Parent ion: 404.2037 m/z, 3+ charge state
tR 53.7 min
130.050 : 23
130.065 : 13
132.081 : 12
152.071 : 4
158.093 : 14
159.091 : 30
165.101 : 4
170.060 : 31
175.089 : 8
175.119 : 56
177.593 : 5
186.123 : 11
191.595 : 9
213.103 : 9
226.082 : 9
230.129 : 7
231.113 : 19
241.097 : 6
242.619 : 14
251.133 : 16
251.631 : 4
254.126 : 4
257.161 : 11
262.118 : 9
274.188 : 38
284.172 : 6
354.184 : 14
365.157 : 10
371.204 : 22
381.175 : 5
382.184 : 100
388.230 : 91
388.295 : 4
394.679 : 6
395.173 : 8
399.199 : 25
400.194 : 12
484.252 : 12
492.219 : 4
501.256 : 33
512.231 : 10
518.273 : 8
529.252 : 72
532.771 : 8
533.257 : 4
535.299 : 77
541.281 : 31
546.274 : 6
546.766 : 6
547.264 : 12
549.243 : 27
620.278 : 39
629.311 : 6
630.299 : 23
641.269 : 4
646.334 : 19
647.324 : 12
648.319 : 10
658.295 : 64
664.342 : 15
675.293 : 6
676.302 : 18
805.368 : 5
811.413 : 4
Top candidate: ENRFEFNVR
Estimated confidence: firm, 99%
Next best: nothing close
Mods: none; Matched intensity: 59%; Cleavages seen: 7 of 8; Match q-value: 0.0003
Interpreted peaks:
130.050 : 23 (n/a)
130.065 : 13 (n/a)
132.081 : 12 (n/a)
152.071 : 4 (n/a)
158.093 : 14 (y1-NH3)
159.091 : 30 (n/a)
165.101 : 4 (n/a)
170.060 : 31 (n/a)
175.089 : 8 (n/a)
175.119 : 56 (y1)
177.593 : 5 (n/a)
186.123 : 11 (n/a)
191.595 : 9 (b3-H2O^2+)
213.103 : 9 (n/a)
226.082 : 9 (b2-H2O)
230.129 : 7 (n/a)
231.113 : 19 (n/a)
241.097 : 6 (n/a)
242.619 : 14 (n/a)
251.133 : 16 (n/a)
251.631 : 4 (n/a)
254.126 : 4 (n/a)
257.161 : 11 (y2-NH3)
262.118 : 9 (internal FN)
274.188 : 38 (y2)
284.172 : 6 (n/a)
354.184 : 14 (n/a)
365.157 : 10 (n/a)
371.204 : 22 (y3-NH3)
381.175 : 5 (n/a)
382.184 : 100 (b3-H2O)
388.230 : 91 (y3)
388.295 : 4 (n/a)
394.679 : 6 (n/a)
395.173 : 8 (n/a)
399.199 : 25 (n/a)
400.194 : 12 (b3)
484.252 : 12 (n/a)
492.219 : 4 (n/a)
501.256 : 33 (n/a)
512.231 : 10 (n/a)
518.273 : 8 (y4-NH3)
529.252 : 72 (b4-H2O)
532.771 : 8 (y8-NH3^2+)
533.257 : 4 (n/a)
535.299 : 77 (y4)
541.281 : 31 (y8^2+)
546.274 : 6 (n/a)
546.766 : 6 (n/a)
547.264 : 12 (b4)
549.243 : 27 (n/a)
620.278 : 39 (n/a)
629.311 : 6 (n/a)
630.299 : 23 (n/a)
641.269 : 4 (n/a)
646.334 : 19 (y5-H2O)
647.324 : 12 (n/a)
648.319 : 10 (n/a)
658.295 : 64 (b5-H2O)
664.342 : 15 (y5)
675.293 : 6 (n/a)
676.302 : 18 (b5)
805.368 : 5 (b6-H2O)
811.413 : 4 (y6)

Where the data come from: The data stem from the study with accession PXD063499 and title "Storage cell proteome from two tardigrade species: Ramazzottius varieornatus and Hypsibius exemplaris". Organisms in this study: Ramazzottius varieornatus and Hypsibius exemplaris. Digestion was done with trypsin. Spectra from Orbitrap Exploris 480, fragmentation method HCD.